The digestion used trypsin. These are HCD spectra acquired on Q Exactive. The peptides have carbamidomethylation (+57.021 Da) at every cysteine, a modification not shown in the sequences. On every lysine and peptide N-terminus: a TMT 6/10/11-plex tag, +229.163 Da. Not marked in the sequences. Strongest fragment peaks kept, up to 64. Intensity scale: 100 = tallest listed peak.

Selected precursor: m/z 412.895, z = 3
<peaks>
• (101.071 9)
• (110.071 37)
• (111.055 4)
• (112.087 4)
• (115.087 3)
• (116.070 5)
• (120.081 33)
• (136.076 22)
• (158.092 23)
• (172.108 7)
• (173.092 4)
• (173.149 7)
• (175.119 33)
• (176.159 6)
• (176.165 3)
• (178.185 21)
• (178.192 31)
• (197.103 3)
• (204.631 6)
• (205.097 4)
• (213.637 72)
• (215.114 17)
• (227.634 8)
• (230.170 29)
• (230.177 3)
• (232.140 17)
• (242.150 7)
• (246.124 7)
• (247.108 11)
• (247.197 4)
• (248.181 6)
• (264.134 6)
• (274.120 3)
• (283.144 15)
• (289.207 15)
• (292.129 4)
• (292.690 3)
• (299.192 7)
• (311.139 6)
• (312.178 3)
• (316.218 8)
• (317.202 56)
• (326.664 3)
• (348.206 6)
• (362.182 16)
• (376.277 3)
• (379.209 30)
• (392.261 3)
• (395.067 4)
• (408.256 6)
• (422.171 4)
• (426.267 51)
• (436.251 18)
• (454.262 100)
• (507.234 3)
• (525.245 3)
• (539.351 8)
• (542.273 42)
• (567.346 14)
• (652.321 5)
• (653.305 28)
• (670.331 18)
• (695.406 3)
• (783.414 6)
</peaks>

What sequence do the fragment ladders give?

The precursor is at m/z 412.895, its charge is 3+, and its neutral mass is 1235.663 Da.

y ladder (C-terminus first), start = water + proton (19.018):
y1 175.119: +156.101 = R
y2 232.140: +57.021 = G
y3 379.209: +147.069 = F
y4 542.273: +163.064 = Y
y5 670.331: +128.058 = Q
y6 783.414: +113.083 = L/I
Spacing between the final y ion and MH+: 453.26 = tentatively H + S, after taking off the terminal +229.16, order unknown

b ladder as read from the N-terminus, with a proton (1.007) as the base:
b1 317.202: +316.195 = S with the terminal +229.16
b2 454.262: +137.060 = H
b3 567.346: +113.084 = L/I
b4 695.406: +128.060 = Q

The sequence assigned to this spectrum is SHLQYFGR, and its computed mass is 1235.661 Da. The ladders do not distinguish L from I.

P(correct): 99%
Marked peaks:
175.119 → y1
232.140 → y2
379.209 → y3
542.273 → y4
670.331 → y5
783.414 → y6
317.202 → b1
454.262 → b2
227.634 → b2^2+
567.346 → b3
695.406 → b4
348.206 → b4^2+
158.092 → y1-NH3
215.114 → y2-NH3
362.182 → y3-NH3
525.245 → y4-NH3
653.305 → y5-NH3
436.251 → b2-H2O
289.207 → a1
426.267 → a2
539.351 → a3
205.097 → FG internal
242.150 → LQ internal
264.134 → QY-CO internal
283.144 → YF-CO internal
292.129 → QY internal
311.139 → YF internal
101.071 → Q immonium
110.071 → H immonium
112.087 → R-NH3 immonium
120.081 → F immonium
136.076 → Y immonium
230.170 → cleaved tag